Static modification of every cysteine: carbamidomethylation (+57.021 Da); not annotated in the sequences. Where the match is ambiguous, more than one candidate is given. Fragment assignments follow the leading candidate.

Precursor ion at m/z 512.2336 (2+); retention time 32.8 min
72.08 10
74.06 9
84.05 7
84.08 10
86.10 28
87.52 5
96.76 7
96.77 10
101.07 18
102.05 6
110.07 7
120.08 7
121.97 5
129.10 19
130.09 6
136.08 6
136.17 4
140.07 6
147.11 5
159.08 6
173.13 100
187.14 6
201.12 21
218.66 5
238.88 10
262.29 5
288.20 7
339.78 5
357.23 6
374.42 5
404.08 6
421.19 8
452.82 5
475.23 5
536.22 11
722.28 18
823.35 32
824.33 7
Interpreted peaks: y3 421.19; y4 536.22; y5 722.28; y6 823.35; b2 201.12; a1 74.06; a2 173.13; imm(V) 72.08
Rank 1: TVTWDRDM [near certain, 98%]
Mods: none
Chemical formula: C43H66N12O15S
Precursor mass error: +3.4 ppm
Intensity explained: 47%
Bond coverage: 4 of 7
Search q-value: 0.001
Source protein: Beta-2-microglobulin (B2m, P07151)
Protein positions: 112-119
Species: Rattus norvegicus

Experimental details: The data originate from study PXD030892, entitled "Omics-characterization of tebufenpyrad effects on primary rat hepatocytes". Origin (species): Rattus norvegicus. Sample conditions: treatment: vehicle (DMSO); dose: 0 µM (1% DMSO); time: 24 h. Protease used: trypsin. Spectrometer: Q Exactive.